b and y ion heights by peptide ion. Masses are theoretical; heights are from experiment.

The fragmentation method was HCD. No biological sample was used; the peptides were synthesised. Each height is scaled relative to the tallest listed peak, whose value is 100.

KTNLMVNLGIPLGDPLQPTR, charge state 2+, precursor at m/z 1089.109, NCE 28
<pre>
175.12 11% y1;
373.22 15% y3;
588.32 5% b5;
687.39 21% b6;
711.41 70% y6;
914.51 16% b8;
971.53 12% b9;
1084.62 62% b10;
1093.60 100% y10;
1263.71 30% y12;
1376.79 12% y13;
1466.80 18% b14;
1490.83 13% y14
</pre>

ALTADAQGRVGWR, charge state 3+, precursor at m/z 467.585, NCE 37
<pre>
175.12 58% y1;
185.13 25% b2;
337.20 3% y5^2;
361.20 2% y2;
365.71 3% y6^2;
418.22 11% y3;
429.74 7% y7^2;
465.26 100% y8^2;
517.29 14% y4;
522.77 35% y9^2;
558.29 44% y10^2;
608.81 90% y11^2;
665.35 2% y12^2
</pre>

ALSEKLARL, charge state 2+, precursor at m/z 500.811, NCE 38
<pre>
132.10 1% y1;
185.13 28% b2;
272.16 6% b3;
288.20 4% y2;
300.71 8% y5^2;
359.24 31% y3;
365.23 2% y6^2;
401.20 1% b4;
408.75 26% y7^2;
435.26 3% b8^2;
465.29 8% y8^2;
472.32 47% y4;
529.30 4% b5;
600.42 49% y5;
642.38 1% b6;
713.42 1% b7;
729.46 26% y6;
816.49 100% y7;
929.58 4% y8
</pre>